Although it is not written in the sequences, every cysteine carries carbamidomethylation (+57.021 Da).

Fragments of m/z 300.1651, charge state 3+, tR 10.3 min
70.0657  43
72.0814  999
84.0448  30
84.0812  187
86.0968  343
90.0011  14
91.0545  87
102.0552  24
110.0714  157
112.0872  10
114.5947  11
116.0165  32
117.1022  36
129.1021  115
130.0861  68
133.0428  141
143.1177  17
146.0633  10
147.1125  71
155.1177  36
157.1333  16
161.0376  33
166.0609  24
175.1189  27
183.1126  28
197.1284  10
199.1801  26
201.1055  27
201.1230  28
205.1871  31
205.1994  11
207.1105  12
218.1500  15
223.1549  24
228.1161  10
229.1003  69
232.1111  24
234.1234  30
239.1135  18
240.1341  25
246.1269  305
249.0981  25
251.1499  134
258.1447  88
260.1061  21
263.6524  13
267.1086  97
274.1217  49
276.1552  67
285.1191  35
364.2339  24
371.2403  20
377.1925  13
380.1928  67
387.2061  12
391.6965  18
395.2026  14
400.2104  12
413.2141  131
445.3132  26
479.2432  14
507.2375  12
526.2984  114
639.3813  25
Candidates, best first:
#1 VCLLHEK: fairly confident
Elemental formula: C39H67N11O11S
Precursor error: -0.8 ppm
Bond coverage: 6 of 6
Taxon: Mus musculus
Fragment matches:
70.0657  43 "?"
72.0814  999 "imm. V"
84.0448  30 "imm. E-H2O"
84.0812  187 "imm. K-NH3"
86.0968  343 "imm. L/I"
90.0011  14 "?"
91.0545  87 "?"
102.0552  24 "imm. E"
110.0714  157 "imm. H"
112.0872  10 "?"
114.5947  11 "?"
116.0165  32 "?"
117.1022  36 "?"
129.1021  115 "y_1-H2O"
130.0861  68 "y_1-NH3"
133.0428  141 "imm. C(cam)"
143.1177  17 "?"
146.0633  10 "?"
147.1125  71 "y_1"
155.1177  36 "?"
157.1333  16 "?"
161.0376  33 "?"
166.0609  24 "?"
175.1189  27 "?"
183.1126  28 "?"
197.1284  10 "?"
199.1801  26 "?"
201.1055  27 "?"
201.1230  28 "?"
205.1871  31 "?"
205.1994  11 "?"
207.1105  12 "y_3^2"
218.1500  15 "?"
223.1549  24 "internal LH-CO"
228.1161  10 "?"
229.1003  69 "?"
232.1111  24 "a_2"
234.1234  30 "?"
239.1135  18 "internal HE-CO"
240.1341  25 "?"
246.1269  305 "internal CL-CO"
249.0981  25 "internal HE-H2O"
251.1499  134 "internal LH"
258.1447  88 "y_2-H2O"
260.1061  21 "b_2"
263.6524  13 "y_4^2"
267.1086  97 "internal HE"
274.1217  49 "internal CL"
276.1552  67 "y_2"
285.1191  35 "?"
364.2339  24 "internal LLH"
371.2403  20 "?"
377.1925  13 "?"
380.1928  67 "internal LHE"
387.2061  12 "internal CLL"
391.6965  18 "y_6-NH3^2"
395.2026  14 "y_3-H2O"
400.2104  12 "y_6^2"
413.2141  131 "y_3"
445.3132  26 "?"
479.2432  14 "?"
507.2375  12 "?"
526.2984  114 "y_4"
639.3813  25 "y_5"

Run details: The biological source of the sample is Mus musculus. Conditions of this sample: genotype: wild type; treatment: IgG control pull-down. The digest was prepared with trypsin. The mass spectrometer used was Q Exactive, with HCD as the fragmentation method.